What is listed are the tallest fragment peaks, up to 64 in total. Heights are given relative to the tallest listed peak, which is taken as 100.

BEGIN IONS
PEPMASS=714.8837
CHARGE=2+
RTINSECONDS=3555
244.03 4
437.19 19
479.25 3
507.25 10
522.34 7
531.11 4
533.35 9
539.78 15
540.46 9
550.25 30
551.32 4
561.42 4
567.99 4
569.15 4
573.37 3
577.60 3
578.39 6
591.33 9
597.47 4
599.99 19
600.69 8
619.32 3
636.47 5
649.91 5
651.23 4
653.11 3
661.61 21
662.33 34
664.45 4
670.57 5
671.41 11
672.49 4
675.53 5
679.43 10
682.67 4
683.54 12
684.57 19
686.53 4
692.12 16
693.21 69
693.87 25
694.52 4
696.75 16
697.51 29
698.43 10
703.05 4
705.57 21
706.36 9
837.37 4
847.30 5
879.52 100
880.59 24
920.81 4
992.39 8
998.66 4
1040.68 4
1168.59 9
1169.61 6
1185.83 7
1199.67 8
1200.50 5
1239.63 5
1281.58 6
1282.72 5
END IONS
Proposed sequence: no peptide assigned
Measured neutral mass: 1427.753 Da

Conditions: Sample from Bacillus subtilis subsp. subtilis str. 168. Sample details: strain: 168 trp+; material: cells; extract: Lys-C digest; method: LTQ Orbitrap Elite, CID. Fragmentation mode: CID. Fragment m/z values are accurate only to about 0.5.